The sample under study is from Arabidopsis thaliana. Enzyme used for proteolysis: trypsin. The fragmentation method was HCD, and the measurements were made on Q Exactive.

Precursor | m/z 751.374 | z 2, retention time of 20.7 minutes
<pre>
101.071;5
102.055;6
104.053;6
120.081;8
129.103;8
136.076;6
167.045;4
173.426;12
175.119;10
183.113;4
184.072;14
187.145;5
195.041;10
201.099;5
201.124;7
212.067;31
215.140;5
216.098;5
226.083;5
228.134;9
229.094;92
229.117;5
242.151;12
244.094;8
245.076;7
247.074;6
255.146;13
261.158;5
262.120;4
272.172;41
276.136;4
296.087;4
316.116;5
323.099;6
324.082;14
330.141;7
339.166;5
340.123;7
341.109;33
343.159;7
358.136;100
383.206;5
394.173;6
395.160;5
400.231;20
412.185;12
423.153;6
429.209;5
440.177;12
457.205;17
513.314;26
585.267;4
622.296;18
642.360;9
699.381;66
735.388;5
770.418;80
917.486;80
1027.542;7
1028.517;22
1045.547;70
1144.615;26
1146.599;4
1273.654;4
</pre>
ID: NNEVQFAGEIQPR
P(correct): 0.99
Other contenders: n/a
Formula: C64H100N20O22
Calculated mass: 1500.7321 Da
Precursor neutral mass: 1500.733 Da
Stretches of unproven order: none
Assigned peaks: 175.12 y1+, 272.17 y2+, 400.23 y3+, 513.31 y4+, 642.36 y5+, 699.38 y6+, 770.42 y7+, 917.49 y8+, 1045.55 y9+, 1144.62 y10+, 1273.65 y11+, 229.09 b2+, 358.14 b3+, 457.21 b4+, 585.27 b5+, 255.15 y2-NH3+, 383.21 y3-NH3+, 1027.54 y9-H2O+, 1028.52 y9-NH3+, 212.07 b2-NH3+, 340.12 b3-H2O+, 341.11 b3-NH3+, 440.18 b4-NH3+, 201.10 a2+, 330.14 a3+, 429.21 a4+, 201.12 internal EV-CO, 216.10 internal NE-CO, 226.08 internal NE-H2O, 228.13 internal VQ, 229.12 internal EV, 242.15 internal IQ, 244.09 internal NE, 276.14 internal QF, 343.16 internal NEV, 101.07 imm. Q, 102.06 imm. E, 120.08 imm. F